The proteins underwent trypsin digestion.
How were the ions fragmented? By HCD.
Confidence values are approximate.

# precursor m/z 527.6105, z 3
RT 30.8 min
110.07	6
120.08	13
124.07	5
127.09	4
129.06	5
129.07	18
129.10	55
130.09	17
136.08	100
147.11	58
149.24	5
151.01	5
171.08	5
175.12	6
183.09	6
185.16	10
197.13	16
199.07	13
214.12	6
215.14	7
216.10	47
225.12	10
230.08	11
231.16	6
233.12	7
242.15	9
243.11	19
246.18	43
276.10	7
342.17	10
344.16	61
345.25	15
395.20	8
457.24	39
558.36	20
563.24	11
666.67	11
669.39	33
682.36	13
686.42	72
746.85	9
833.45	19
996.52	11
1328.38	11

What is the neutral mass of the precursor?
1579.810 Da, calculated as (m/z − 1.00728) × 3.

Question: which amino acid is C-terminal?
K (lysine).

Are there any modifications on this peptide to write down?
Yes. Mods: oxidation on M7.

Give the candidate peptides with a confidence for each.
TNQLQYM(+15.99)QNVVVK
P(correct): 99%

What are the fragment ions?
y1 (147.11), y2 (246.18), y3 (345.25), y5 (558.36), y6 (686.42), y7 (833.45), y8 (996.52), b2 (216.10), b3 (344.16), b4 (457.24), y1-H2O (129.10), y1-NH3 (130.09), y6-NH3 (669.39), b2-NH3 (199.07), int NV (214.12), int QL (242.15), int NQ (243.11), int M(+15.99)Q (276.10), int QNV (342.17), Imm-Y (136.08)

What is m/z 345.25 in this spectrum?
Ion: y3. m/z: 345.25. Corresponds to the last 3 residues (VVK), charge 1+.